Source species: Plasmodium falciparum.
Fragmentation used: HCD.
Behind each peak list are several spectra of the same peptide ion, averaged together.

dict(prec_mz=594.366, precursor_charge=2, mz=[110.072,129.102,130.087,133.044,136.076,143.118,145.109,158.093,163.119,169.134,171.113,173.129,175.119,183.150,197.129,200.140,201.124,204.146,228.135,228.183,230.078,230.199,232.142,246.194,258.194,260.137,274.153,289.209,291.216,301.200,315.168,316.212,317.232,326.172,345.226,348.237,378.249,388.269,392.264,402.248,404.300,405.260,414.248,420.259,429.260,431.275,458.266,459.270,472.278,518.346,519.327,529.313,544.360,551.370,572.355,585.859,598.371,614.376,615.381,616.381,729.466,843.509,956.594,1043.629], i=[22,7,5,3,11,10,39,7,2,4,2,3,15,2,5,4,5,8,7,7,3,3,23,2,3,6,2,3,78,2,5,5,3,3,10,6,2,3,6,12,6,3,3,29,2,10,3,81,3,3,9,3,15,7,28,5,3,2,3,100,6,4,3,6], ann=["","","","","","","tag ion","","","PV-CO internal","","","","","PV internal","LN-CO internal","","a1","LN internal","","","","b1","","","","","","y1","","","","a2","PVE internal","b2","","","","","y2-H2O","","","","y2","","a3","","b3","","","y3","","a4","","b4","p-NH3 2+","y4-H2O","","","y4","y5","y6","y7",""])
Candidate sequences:
1. (itraq4)-SLNIPVEK(itraq4)	99%
Modifications: an iTRAQ 4-plex tag on the N-terminus and an iTRAQ 4-plex tag on K8; Intensity explained: 71%; Stretches of unproven order: none